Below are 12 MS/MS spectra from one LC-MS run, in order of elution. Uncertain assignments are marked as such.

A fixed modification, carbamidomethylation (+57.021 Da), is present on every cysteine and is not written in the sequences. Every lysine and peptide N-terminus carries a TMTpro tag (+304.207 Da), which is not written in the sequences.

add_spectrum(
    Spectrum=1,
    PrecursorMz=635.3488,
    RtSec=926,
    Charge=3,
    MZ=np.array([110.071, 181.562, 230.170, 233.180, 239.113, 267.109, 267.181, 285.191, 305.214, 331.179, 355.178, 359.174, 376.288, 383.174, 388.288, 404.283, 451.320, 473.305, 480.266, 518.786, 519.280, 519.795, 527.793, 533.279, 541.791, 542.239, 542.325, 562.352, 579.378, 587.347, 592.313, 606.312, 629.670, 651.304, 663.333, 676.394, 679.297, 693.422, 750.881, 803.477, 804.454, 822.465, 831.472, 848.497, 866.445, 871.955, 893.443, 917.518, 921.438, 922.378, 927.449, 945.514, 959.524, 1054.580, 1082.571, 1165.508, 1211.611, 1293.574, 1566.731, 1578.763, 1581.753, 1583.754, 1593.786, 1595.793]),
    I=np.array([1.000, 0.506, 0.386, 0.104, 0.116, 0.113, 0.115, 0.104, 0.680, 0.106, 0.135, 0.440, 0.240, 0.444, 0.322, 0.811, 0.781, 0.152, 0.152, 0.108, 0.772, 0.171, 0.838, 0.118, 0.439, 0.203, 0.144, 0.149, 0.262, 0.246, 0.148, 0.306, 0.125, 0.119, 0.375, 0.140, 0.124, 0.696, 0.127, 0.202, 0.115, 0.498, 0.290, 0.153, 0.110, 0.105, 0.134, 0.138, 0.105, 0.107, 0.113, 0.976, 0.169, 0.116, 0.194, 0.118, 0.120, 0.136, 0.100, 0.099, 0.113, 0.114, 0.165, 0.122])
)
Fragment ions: 110.071: imm. H; 239.113: int(HE-CO); 267.109: int(HE); 305.214: tag ion; 451.320: y1+; 480.266: y5++; 533.279: b6-NH3++; 541.791: b6++; 562.352: y2-NH3+; 579.378: y2+; 606.312: b7++; 629.670: parent-NH3+++; 663.333: b8++; 676.394: y3-NH3+; 693.422: y3+; 804.454: y4-H2O+; 822.465: y4+; 917.518: a5+; 945.514: b5+; 959.524: y5+; 1054.580: a6+; 1082.571: b6+; 1211.611: b7+
Sequence: HFDQIHENQK (60%) or HFDQHIENQK (10%) or none of these (30%)

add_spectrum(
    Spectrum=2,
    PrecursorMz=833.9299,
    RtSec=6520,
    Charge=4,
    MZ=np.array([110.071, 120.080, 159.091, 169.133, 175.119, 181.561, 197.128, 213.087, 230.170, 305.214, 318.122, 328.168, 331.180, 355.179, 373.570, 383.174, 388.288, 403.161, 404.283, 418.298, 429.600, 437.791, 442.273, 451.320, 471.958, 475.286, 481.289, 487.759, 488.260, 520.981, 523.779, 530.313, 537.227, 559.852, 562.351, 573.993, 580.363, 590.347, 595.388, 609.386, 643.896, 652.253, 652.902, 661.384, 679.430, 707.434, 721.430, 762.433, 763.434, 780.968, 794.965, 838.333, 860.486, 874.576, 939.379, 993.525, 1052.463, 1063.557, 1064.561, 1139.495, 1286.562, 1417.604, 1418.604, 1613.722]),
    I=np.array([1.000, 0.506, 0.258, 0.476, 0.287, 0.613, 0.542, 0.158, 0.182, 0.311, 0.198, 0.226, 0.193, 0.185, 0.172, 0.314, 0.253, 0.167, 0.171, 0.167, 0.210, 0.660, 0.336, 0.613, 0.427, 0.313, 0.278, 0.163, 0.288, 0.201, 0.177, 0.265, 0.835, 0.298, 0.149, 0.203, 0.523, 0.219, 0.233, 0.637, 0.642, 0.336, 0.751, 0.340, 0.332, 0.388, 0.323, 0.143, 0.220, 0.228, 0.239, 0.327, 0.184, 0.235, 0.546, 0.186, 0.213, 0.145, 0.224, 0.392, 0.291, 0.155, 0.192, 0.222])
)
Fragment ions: 110.071: imm. H; 120.080: imm. F; 159.091: imm. W; 169.133: int(PV-CO); 175.119: y1+; 197.128: int(PV); 305.214: tag ion; 318.122: y2-NH3+; 328.168: int(MPV); 373.570: b4+++; 403.161: int(TWD); 437.791: b2++; 442.273: b1+; 481.289: b7+++; 530.313: b8+++; 537.227: y4+; 559.852: b4++; 573.993: b9+++; 609.386: b5++; 643.896: b6-H2O++; 652.253: y5+; 652.902: b6++; 721.430: b7++; 794.965: b8++; 838.333: y6+; 860.486: b9++; 874.576: b2+; 939.379: y7+; 1052.463: y8+; 1139.495: y9+; 1286.562: y10+; 1417.604: y11+; 1418.604: y11+ M+1; 1613.722: y13+
Sequence: HKPFVSHFMPVMFSLTWDMACR (99%)
Chemical formula: C141[13C]14H232N34[15N]4O35S4 | Theoretical neutral mass: 3331.6776 Da | Intensity explained: 61% | Backbone bonds with an ion: 17 of 21

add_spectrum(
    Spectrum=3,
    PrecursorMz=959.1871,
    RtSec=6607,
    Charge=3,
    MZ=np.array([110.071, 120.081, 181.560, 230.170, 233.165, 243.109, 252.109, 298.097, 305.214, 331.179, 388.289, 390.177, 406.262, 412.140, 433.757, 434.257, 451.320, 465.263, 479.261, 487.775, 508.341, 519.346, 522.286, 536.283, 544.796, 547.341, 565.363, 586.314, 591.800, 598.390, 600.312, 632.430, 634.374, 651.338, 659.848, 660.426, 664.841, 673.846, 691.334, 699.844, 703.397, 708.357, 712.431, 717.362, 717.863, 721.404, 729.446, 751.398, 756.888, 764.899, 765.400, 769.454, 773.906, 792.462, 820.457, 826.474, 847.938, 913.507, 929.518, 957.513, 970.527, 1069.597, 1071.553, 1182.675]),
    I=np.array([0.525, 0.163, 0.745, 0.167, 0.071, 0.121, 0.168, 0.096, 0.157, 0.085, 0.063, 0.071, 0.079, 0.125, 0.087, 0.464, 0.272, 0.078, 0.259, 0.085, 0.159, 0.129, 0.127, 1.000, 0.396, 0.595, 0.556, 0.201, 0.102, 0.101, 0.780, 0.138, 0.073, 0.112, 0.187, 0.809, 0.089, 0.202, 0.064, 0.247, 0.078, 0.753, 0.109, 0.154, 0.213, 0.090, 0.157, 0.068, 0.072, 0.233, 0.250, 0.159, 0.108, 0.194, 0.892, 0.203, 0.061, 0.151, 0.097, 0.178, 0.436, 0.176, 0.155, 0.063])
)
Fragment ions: 110.071: imm. H; 120.081: imm. F; 243.109: int(NQ); 252.109: int(HN); 298.097: int(CH); 305.214: tag ion; 390.177: int(NQF); 406.262: a1+; 412.140: int(CHN); 434.257: b1+; 451.320: y1+; 479.261: b5++; 508.341: y2+; 519.346: a2+; 536.283: b6++; 547.341: b2+; 565.363: y3+; 591.800: b7-NH3++; 600.312: b7++; 632.430: a3+; 660.426: b3+; 664.841: b8-H2O++; 673.846: b8++; 708.357: b9-H2O++; 712.431: y4+; 717.362: b9++; 717.863: b9++ M+1; 764.899: b10-H2O++; 765.400: b10-H2O++ M+1; 769.454: y5+; 773.906: b10++; 792.462: a4+; 820.457: b4+; 826.474: y6+; 913.507: y7+; 929.518: a5+; 957.513: b5+; 970.527: y8+; 1069.597: y9+; 1071.553: b6+; 1182.675: y10+
Sequence: ELICHNQFSLFLVGSGGFGGK (99%)
Chemical formula: C119[13C]14H205N29[15N]4O35S | Theoretical neutral mass: 2874.5348 Da | Intensity explained: 77% | Backbone bonds with an ion: 20 of 20

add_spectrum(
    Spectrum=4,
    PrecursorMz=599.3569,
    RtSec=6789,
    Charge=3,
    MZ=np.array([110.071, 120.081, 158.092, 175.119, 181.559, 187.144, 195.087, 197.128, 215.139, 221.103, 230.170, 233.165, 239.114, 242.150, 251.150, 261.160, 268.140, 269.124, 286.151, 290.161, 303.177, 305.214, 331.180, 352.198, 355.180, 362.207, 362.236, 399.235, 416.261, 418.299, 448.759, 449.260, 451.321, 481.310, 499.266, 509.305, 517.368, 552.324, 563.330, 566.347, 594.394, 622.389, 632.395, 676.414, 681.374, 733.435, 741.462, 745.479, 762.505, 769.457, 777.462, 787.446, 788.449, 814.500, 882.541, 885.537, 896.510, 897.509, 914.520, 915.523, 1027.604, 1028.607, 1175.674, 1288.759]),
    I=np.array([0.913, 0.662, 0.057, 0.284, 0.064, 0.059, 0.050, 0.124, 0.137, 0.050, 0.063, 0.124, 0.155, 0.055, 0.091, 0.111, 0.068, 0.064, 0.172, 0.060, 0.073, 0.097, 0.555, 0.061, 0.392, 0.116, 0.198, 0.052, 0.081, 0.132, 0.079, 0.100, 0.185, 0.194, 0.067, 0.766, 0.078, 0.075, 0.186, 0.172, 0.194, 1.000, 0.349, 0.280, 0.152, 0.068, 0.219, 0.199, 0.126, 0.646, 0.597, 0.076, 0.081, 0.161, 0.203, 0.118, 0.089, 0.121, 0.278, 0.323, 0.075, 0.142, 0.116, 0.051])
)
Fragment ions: 110.071: imm. H; 120.081: imm. F; 158.092: y1-NH3+; 175.119: y1+; 187.144: int(TL-CO); 197.128: int(TL-H2O); 215.139: int(TL); 221.103: int(HT-H2O); 233.165: int(FL-CO); 239.114: int(HT); 242.150: int(IQ); 251.150: int(LH); 261.160: int(FL); 286.151: y2-NH3+; 303.177: y2+; 305.214: tag ion; 352.198: int(LHT); 362.207: int(TLF); 362.236: b1+; 399.235: y3-NH3+; 416.261: y3+; 448.759: y7-H2O++; 481.310: a2+; 499.266: int(FLHT); 509.305: b2+; 563.330: y4+; 594.394: a3+; 622.389: b3+; 676.414: y5+; 741.462: a4+; 769.457: b4+; 777.462: y6+; 882.541: b5+; 896.510: y7-H2O+; 914.520: y7+; 915.523: y7+ M+1; 1027.604: y8+
Sequence: GFLFLHTLFIQR (99%)
Chemical formula: C82[13C]7H135N19[15N]2O18 | Theoretical neutral mass: 1795.0470 Da | Intensity explained: 70% | Backbone bonds with an ion: 11 of 11

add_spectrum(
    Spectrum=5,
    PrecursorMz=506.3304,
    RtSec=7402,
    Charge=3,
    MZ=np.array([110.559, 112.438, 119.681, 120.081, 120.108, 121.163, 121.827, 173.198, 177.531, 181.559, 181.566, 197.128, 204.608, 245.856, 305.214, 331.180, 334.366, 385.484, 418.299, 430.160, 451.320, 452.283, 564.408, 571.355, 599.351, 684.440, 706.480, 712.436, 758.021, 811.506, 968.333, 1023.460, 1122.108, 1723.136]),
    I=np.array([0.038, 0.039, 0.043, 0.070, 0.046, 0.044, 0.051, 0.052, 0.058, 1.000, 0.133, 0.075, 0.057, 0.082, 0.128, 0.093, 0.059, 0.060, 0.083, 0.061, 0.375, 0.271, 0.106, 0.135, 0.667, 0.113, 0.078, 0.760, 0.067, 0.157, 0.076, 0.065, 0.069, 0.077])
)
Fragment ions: 120.081: imm. F; 305.214: tag ion; 451.320: y1+; 452.283: b1+; 564.408: y2+; 571.355: a2+; 599.351: b2+; 684.440: a3+; 706.480: y4+; 712.436: b3+; 811.506: b4+
Sequence: FFLVAALK (99%)
Chemical formula: C63[13C]14H123N11[15N]4O15 | Theoretical neutral mass: 1515.9674 Da | Intensity explained: 54% | Backbone bonds with an ion: 6 of 7

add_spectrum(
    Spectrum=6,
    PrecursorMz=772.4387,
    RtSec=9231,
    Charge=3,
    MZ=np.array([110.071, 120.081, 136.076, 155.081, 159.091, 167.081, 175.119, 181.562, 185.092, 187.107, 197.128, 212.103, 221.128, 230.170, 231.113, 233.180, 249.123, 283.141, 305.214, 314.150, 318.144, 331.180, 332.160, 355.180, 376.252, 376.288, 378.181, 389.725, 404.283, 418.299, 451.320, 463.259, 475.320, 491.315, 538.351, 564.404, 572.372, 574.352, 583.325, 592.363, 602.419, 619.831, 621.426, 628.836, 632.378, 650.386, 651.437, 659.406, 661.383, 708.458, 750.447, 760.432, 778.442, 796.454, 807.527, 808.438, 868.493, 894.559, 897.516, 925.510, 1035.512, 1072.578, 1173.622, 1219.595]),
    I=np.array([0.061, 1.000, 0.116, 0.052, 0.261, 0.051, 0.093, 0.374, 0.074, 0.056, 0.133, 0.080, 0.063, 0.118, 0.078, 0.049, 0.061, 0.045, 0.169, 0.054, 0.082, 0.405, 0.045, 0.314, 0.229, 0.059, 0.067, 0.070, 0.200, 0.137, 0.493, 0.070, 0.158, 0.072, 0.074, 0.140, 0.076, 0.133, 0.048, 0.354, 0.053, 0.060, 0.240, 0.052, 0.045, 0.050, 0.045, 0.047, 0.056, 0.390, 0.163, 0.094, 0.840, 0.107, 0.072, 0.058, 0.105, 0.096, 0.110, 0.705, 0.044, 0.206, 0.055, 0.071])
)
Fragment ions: 120.081: imm. F; 159.091: imm. W; 187.107: int(SV); 221.128: int(FT-CO); 231.113: int(FT-H2O); 249.123: int(FT); 305.214: tag ion; 376.288: a1+; 404.283: b1+; 451.320: y1+; 491.315: b2+; 564.404: y2+; 574.352: b3-H2O+; 592.363: b3+; 621.426: y3+; 708.458: y4+; 750.447: a4+; 760.432: b4-H2O+; 778.442: b4+; 807.527: y5+; 894.559: y6+; 897.516: a5+; 925.510: b5+; 1072.578: b6+; 1173.622: b7+
Sequence: VSTWFFTTFSVSGLK (99%)
Chemical formula: C99[13C]14H169N19[15N]4O28 | Theoretical neutral mass: 2314.2859 Da | Intensity explained: 61% | Backbone bonds with an ion: 13 of 14

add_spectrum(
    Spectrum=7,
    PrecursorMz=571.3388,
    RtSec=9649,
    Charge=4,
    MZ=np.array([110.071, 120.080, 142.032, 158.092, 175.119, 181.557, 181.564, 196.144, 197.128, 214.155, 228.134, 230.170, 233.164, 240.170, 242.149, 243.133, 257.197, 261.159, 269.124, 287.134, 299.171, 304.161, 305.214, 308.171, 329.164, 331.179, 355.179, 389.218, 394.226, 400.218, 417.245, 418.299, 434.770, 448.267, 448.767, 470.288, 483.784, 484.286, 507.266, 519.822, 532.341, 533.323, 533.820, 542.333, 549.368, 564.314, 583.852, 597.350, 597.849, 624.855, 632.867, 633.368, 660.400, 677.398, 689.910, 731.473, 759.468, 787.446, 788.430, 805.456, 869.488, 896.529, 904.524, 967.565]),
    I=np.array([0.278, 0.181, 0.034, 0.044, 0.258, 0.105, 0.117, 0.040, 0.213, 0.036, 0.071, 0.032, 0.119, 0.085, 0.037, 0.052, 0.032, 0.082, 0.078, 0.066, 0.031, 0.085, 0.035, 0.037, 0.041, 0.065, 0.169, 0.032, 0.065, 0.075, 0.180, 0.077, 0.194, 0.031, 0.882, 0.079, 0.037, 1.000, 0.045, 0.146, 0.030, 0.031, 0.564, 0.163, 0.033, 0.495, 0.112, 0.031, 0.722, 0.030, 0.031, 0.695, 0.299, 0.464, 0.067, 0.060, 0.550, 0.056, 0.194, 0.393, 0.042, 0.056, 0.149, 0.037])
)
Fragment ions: 110.071: imm. H; 120.080: imm. F; 158.092: y1-NH3+; 175.119: y1+; 214.155: int(QL-CO); 228.134: int(QV); 233.164: int(LF-CO); 242.149: int(QL); 243.133: int(LE); 261.159: int(LF); 287.134: y2-NH3+; 299.171: int(AVQ); 304.161: y2+; 305.214: tag ion; 308.171: int(VHA); 389.218: int(QLF); 394.226: y6-H2O++; 400.218: y3-NH3+; 417.245: y3+; 418.299: b1+; 448.767: b6++; 484.286: b7++; 532.341: b3+; 533.820: b8++; 564.314: y4+; 597.849: b9++; 624.855: b10-NH3++; 633.368: b10++; 660.400: b4+; 677.398: y5+; 689.910: b11++; 731.473: a5+; 759.468: b5+; 787.446: y6-H2O+; 788.430: y6-NH3+; 805.456: y6+; 896.529: b6+; 904.524: y7+; 967.565: b7+
Sequence: IGGQVHAVQALVQLFLER (99%)
Chemical formula: C98[13C]7H173N27[15N]2O27 | Theoretical neutral mass: 2281.3231 Da | Intensity explained: 81% | Backbone bonds with an ion: 16 of 17

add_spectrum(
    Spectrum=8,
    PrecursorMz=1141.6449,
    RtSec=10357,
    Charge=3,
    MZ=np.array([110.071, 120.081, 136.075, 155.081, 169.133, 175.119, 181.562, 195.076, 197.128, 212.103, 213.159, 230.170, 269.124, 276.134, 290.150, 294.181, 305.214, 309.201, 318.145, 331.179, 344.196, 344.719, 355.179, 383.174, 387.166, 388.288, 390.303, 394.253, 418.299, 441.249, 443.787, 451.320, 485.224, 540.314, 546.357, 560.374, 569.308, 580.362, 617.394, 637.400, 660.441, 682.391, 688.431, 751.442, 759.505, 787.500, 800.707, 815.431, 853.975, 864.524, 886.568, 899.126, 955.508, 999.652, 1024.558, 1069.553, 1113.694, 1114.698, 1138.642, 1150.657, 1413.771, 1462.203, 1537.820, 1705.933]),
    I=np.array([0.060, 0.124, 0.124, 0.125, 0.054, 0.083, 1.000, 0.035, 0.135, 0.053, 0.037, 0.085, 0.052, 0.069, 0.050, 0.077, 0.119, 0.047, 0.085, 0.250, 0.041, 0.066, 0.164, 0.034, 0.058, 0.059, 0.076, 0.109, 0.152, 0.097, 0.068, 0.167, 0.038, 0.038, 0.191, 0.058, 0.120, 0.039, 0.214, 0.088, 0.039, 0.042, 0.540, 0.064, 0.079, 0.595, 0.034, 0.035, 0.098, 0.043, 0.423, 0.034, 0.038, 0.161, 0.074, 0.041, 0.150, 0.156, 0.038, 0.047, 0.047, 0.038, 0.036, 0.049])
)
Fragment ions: 120.081: imm. F; 136.075: imm. Y; 155.081: int(PG); 169.133: int(PV-CO); 197.128: int(PV); 212.103: int(NP); 213.159: int(VL); 269.124: int(NPG); 276.134: int(FQ); 294.181: int(PPV); 305.214: tag ion; 318.145: int(PGY); 344.196: int(PVF); 390.303: a1+; 418.299: b1+; 441.249: int(PPVF); 451.320: y1+; 546.357: b2+; 569.308: int(PPVFQ); 617.394: b3+; 637.400: y2+; 660.441: a4+; 682.391: int(PPVFQL); 688.431: b4+; 751.442: y3+; 759.505: a5+; 787.500: b5+; 864.524: y4+; 886.568: b6+; 999.652: b7+; 1024.558: y5+; 1113.694: b8+; 1114.698: b8+ M+1; 1705.933: y11+
Sequence: LQAAVVLNPGYSSIPPVFQLCLNWK (99%)
Chemical formula: C148[13C]14H254N34[15N]4O40S | Theoretical neutral mass: 3421.9081 Da | Intensity explained: 62% | Backbone bonds with an ion: 14 of 24

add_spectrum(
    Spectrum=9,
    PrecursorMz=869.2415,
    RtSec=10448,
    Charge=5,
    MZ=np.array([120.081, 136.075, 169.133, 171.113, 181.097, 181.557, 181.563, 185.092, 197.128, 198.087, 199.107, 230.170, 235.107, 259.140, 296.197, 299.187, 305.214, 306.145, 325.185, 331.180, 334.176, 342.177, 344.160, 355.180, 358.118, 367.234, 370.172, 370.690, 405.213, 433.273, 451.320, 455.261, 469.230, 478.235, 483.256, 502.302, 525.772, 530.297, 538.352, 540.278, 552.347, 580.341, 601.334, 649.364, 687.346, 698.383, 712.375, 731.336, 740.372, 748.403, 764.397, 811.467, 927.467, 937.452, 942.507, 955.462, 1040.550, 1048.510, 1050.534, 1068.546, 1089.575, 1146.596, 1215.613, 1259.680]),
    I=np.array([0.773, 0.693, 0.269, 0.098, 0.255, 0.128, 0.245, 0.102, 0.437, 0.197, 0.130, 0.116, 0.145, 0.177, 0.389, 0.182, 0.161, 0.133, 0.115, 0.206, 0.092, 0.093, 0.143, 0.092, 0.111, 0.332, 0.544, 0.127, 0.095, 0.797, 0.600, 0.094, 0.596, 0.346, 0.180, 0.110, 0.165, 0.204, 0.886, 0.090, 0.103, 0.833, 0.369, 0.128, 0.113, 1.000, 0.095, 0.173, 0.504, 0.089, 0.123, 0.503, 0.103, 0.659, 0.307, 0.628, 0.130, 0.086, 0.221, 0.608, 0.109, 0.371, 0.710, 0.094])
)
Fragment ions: 120.081: imm. F; 136.075: imm. Y; 169.133: int(PV-CO); 171.113: int(VA); 181.097: int(PT-H2O); 185.092: int(PS); 197.128: int(PV); 199.107: int(PT); 235.107: int(AY); 296.197: int(PVV); 305.214: tag ion; 306.145: int(AYA); 334.176: int(VAY); 367.234: int(PVVA); 370.172: int(PSGQ); 405.213: int(VAYA); 433.273: b1+; 451.320: y1+; 483.256: int(PSGQI); 530.297: int(PVVAY); 538.352: y2+; 540.278: int(PSGQIG); 552.347: a2+; 580.341: b2+; 601.334: int(PVVAYA); 698.383: y3+; 712.375: a3+; 740.372: b3+; 811.467: y4+; 927.467: a5+; 937.452: b5-H2O+; 942.507: y5+; 955.462: b5+; 1040.550: a6+; 1050.534: b6-H2O+; 1068.546: b6+; 1089.575: y6+; 1146.596: y7+; 1215.613: b7+; 1259.680: y8+
Sequence: QFCQSLFPVVAYAYCTIPTYPSGQIGFMLCSK (90%)
Chemical formula: C187[13C]14H303N41[15N]4O53S4 | Theoretical neutral mass: 4341.1632 Da | Intensity explained: 79% | Backbone bonds with an ion: 14 of 31

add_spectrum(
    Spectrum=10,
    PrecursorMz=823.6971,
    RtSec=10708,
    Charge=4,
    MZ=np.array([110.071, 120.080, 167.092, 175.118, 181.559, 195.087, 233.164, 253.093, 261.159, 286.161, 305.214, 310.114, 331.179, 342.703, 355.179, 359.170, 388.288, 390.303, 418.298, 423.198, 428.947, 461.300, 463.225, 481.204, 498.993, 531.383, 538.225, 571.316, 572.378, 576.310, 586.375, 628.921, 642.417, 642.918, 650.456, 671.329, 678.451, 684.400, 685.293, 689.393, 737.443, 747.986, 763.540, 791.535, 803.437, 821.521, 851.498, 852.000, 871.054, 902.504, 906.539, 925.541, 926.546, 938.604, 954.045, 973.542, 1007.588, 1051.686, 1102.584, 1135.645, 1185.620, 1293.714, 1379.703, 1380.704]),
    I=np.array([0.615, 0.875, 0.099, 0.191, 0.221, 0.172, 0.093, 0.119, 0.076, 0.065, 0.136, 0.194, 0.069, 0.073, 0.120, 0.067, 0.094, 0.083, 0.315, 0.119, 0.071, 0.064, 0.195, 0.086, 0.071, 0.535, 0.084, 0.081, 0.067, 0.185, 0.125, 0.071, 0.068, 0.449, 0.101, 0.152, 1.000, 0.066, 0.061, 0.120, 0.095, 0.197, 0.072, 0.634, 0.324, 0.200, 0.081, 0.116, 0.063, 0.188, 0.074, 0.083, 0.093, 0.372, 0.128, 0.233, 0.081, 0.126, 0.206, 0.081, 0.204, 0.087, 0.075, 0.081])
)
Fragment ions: 110.071: imm. H; 120.080: imm. F; 167.092: int(GH-CO); 175.118: y1+; 195.087: int(GH); 233.164: int(LF-CO); 253.093: int(HD); 261.159: int(LF); 305.214: tag ion; 310.114: int(GHD); 359.170: y3-NH3+; 390.303: a1+; 418.298: b1+; 423.198: int(LGHD); 463.225: y4+; 481.204: int(HDID); 531.383: b2+; 576.310: y5+; 650.456: a3+; 678.451: b3+; 689.393: y6+; 737.443: b10++; 763.540: a4+; 791.535: b4+; 803.437: y7+; 851.498: b12++; 852.000: b12++ M+1; 902.504: y8+; 938.604: b5+; 973.542: y9+; 1051.686: b6+; 1102.584: y10+; 1185.620: y11-CH4SO+; 1379.703: y13-CH4SO+; 1380.704: y13-CH4SO+ M+1
Sequence: LLFIFLLGHDIDFGHM(+15.99)EAVNLLSSNR (98%)
Chemical formula: C145[13C]7H236N36[15N]2O41S | Theoretical neutral mass: 3290.7446 Da | Intensity explained: 72% | Backbone bonds with an ion: 16 of 25

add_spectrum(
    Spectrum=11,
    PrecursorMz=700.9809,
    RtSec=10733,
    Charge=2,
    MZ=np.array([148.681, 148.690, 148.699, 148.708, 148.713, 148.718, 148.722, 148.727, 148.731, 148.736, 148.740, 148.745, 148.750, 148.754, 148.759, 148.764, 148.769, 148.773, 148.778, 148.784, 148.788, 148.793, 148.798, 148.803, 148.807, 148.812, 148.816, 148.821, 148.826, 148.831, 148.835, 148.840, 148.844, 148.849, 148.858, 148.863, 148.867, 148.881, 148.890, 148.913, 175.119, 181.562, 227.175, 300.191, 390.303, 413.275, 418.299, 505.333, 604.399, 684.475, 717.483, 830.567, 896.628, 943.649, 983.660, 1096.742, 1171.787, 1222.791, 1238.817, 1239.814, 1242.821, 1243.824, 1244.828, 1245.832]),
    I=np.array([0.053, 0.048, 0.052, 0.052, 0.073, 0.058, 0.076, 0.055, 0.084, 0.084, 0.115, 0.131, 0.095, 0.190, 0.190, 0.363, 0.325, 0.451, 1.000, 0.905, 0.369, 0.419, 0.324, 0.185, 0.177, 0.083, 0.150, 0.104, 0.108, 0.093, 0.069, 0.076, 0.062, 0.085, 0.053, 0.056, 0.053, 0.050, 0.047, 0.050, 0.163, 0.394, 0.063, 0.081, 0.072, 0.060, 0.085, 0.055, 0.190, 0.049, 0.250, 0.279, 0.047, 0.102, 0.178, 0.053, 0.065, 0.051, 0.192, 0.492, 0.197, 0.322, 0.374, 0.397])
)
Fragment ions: 175.119: y1+; 390.303: a1+; 418.299: b1+; 505.333: b2+; 604.399: b3+; 684.475: y6+; 717.483: b4+; 830.567: b5+; 896.628: y8+; 943.649: b6+; 983.660: y9+
Sequence: LSVLLLLLGR (90%)
Chemical formula: C60[13C]7H122N14[15N]2O15 | Theoretical neutral mass: 1399.9451 Da | Intensity explained: 13% | Backbone bonds with an ion: 7 of 9

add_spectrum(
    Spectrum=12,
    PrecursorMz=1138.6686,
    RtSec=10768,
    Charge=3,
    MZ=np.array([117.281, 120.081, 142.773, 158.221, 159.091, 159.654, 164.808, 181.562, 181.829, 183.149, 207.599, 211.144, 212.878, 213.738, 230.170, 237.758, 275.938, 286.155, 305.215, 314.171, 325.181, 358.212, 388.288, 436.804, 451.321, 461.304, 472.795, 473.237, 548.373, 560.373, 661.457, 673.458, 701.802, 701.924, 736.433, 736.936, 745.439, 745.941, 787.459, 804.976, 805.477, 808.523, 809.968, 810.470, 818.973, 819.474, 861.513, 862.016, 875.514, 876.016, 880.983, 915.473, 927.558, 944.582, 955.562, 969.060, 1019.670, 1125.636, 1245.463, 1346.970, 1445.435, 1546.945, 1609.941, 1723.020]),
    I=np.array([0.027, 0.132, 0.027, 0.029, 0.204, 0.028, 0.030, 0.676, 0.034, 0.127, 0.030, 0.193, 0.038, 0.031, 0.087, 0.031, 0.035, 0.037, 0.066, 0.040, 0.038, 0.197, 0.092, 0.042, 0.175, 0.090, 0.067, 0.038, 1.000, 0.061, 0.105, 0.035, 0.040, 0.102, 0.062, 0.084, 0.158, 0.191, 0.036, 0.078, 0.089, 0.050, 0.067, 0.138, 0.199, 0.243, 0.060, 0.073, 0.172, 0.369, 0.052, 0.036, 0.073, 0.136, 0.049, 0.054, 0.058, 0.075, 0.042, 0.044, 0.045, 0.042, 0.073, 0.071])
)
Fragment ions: 120.081: imm. F; 159.091: imm. W; 183.149: int(PL-CO); 211.144: int(PL); 286.155: int(WV); 305.215: tag ion; 314.171: int(VVD); 358.212: int(FPL); 451.321: y1+; 461.304: b2+; 472.795: b6++; 473.237: int(DFPL); 548.373: y2+; 560.373: b3+; 661.457: y3+; 673.458: b4+; 701.924: b10++; 736.433: b11-H2O++; 736.936: b11-H2O++ M+1; 745.439: b11++; 745.941: b11++ M+1; 808.523: y4+; 809.968: b12-H2O++; 818.973: b12++; 819.474: b12++ M+1; 875.514: b13++; 927.558: b6-NH3+; 944.582: b6+
Sequence: GVVLRDPTLFSFLWVVDFPLFLPK (99%)
Chemical formula: C157[13C]14H259N31[15N]4O37 | Theoretical neutral mass: 3412.9812 Da | Intensity explained: 59% | Backbone bonds with an ion: 12 of 23

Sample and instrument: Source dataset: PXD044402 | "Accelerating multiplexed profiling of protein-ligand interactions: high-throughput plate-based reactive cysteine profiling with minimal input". The sample material stems from Homo sapiens. The study develops a plate-based, low-input, 18-plex TMT reactive cysteine profiling platform and uses it to screen electrophile libraries and covalent drugs for cysteine engagement in native human cell proteomes. Compound-treated lysates are labelled with a desthiobiotin iodoacetamide probe, multiplexed with TMT, enriched on streptavidin and analysed by LC-MS/MS. Recorded for this sample: strain: HEK293T; material: cell lysate; extract: DBIA-labelled cysteine peptides, streptavidin enrichment. Peptides were produced with trypsin as the protease. MS/MS on Orbitrap Eclipse, fragmentation by HCD.